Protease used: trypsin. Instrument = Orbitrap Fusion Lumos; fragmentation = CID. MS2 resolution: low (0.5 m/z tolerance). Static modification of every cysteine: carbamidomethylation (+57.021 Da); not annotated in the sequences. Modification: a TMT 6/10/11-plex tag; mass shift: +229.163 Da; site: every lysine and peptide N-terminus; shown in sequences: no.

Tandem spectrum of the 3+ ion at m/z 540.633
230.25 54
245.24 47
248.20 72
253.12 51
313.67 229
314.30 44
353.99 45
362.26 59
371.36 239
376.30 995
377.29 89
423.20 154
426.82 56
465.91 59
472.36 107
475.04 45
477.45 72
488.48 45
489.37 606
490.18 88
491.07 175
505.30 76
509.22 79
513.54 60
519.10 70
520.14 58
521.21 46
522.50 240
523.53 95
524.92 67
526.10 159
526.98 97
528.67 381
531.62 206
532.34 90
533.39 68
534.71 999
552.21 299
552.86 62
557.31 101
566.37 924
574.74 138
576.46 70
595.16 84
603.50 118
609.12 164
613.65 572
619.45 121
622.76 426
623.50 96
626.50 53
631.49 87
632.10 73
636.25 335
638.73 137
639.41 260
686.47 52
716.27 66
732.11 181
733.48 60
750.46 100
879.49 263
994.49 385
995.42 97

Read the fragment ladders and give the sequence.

The precursor has m/z 540.633 and charge 3+, which gives a neutral mass of 1618.877 Da.

The y series goes from the C-terminus, and its starting value is water plus a proton (19.018):
y1 376.30: +357.28 = K(+229.16)
y2 489.37: +113.07 = L/I
y3 626.50: +137.13 = H
Taking the last y ion from MH+ leaves 993.38 = an unread stretch

Here is the b series, read from the N-terminus and starting from a proton (1.007):
b2 472.36: +471.35 = a gap (could be E + L/I, or N + Q, after taking off the terminal +229.16, in either order)
b3 619.45: +147.09 = F
b4 750.46: +131.01 = M
b5 879.49: +129.03 = E
b6 994.49: +115.00 = D
The whole peptide (MH+ - H2O) lies 607.38 above the last b ion, matching an unread stretch

Result: (471.35 Da)FMEDHLK, incomplete where a mass is shown. L stands for leucine or isoleucine, which have the same mass.

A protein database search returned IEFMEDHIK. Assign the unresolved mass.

- [TMT6plex]-IE: calculated 471.290, observed 471.35
Calculated mass 1618.879 Da; observed 1618.877 Da.

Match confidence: almost certain
Peak assignments: {"245.24": "y2 2+", "362.26": "y4-H2O 2+", "371.36": "y4 2+", "376.30": "y1", "377.29": "y1 iso1", "472.36": "b2", "489.37": "y2", "490.18": "y2 iso1", "534.71": "p-H2O 3+", "557.31": "b7-H2O 2+", "566.37": "b7 2+", "574.74": "y7 2+", "619.45": "b3", "622.76": "b8 2+", "626.50": "y3", "639.41": "y8 2+", "750.46": "b4", "879.49": "b5", "994.49": "b6", "995.42": "b6 iso1"}